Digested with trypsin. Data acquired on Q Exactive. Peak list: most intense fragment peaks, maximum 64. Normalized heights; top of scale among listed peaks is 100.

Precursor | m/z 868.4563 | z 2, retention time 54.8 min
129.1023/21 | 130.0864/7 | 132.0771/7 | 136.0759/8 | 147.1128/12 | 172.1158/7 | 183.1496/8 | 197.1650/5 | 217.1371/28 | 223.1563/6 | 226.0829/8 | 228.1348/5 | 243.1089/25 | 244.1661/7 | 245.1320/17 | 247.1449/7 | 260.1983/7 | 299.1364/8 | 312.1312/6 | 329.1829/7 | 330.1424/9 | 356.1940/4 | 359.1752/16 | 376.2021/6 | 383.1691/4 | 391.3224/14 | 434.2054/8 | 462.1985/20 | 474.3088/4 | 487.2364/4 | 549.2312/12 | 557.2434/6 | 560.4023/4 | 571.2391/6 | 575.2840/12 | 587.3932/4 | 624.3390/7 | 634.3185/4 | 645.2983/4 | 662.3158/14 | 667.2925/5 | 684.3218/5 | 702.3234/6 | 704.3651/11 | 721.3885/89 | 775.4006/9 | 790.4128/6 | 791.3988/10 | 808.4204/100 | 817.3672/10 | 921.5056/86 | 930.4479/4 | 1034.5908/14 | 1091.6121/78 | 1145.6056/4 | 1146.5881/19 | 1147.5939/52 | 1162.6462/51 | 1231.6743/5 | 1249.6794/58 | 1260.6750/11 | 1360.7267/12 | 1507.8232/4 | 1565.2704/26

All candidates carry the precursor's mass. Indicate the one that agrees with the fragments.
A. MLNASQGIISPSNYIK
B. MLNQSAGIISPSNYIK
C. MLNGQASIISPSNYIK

Option B.

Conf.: 0.99
Fragment matches: {"129.1023": "y1-H2O", "130.0864": "y1-NH3", "136.0759": "Imm-Y", "147.1128": "y1", "217.1371": "a2", "228.1348": "LN internal", "243.1089": "NQ internal", "245.1320": "b2", "260.1983": "y2", "299.1364": "PSN internal", "312.1312": "NQS-H2O internal", "329.1829": "SAGI internal", "330.1424": "NQS internal", "356.1940": "LNQ internal", "359.1752": "b3", "462.1985": "PSNY internal", "487.2364": "b4", "557.2434": "b5-NH3", "575.2840": "PSNYI internal", "624.3390": "y5", "645.2983": "b6", "702.3234": "b7", "704.3651": "y6-NH3", "721.3885": "y6", "790.4128": "y7-H2O", "791.3988": "y7-NH3", "808.4204": "y7", "921.5056": "y8", "1034.5908": "y9", "1091.6121": "y10", "1162.6462": "y11", "1231.6743": "y12-H2O", "1249.6794": "y12"}